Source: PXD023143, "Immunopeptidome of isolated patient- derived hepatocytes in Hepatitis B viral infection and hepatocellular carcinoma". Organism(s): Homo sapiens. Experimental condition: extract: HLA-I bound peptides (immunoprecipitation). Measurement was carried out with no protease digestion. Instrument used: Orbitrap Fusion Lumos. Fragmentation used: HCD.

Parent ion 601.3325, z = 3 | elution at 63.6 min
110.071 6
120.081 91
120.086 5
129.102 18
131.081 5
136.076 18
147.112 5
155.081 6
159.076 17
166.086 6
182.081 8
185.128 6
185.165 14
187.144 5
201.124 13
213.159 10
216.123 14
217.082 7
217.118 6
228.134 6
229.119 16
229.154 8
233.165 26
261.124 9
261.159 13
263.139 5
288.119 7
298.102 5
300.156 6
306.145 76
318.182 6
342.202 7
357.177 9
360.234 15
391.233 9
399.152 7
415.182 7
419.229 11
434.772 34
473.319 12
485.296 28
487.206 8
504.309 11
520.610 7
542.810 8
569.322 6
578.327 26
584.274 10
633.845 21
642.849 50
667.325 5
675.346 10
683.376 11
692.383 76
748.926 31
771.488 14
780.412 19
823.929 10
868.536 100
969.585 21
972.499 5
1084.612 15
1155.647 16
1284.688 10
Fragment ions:
147.112 y1
360.234 y3
473.319 y4
771.488 y7
868.536 y8
434.772 y8^2+
969.585 y9
485.296 y9^2+
1084.612 y10
542.810 y10^2+
1155.647 y11
578.327 y11^2+
1284.688 y12
642.849 y12^2+
692.383 y13^2+
748.926 y14^2+
159.076 b2
306.145 b3
419.229 b4
129.102 y1-H2O
569.322 y11-H2O^2+
633.845 y12-H2O^2+
683.376 y13-H2O^2+
131.081 a2
391.233 a4
155.081 internal PG
185.165 internal IV-CO
201.124 internal VE-CO
213.159 internal IV
217.082 internal DT
229.119 internal VE
233.165 internal FI-CO
261.159 internal FI
288.119 internal ADT
300.156 internal VEA
318.182 internal GFI
342.202 internal IVE
415.182 internal VEAD
120.081 F immonium
Call: TGFIVEADTPGIQIGRK, near certain
PTMs: none; Theoretical neutral mass: 1800.9734 Da; Precursor error: +1.3 ppm; Matched intensity: 81%; Species: Homo sapiens; Measured neutral mass: 1800.976 Da; Residues the ladder does not order: T1-G2, G11-Q13, G15-R16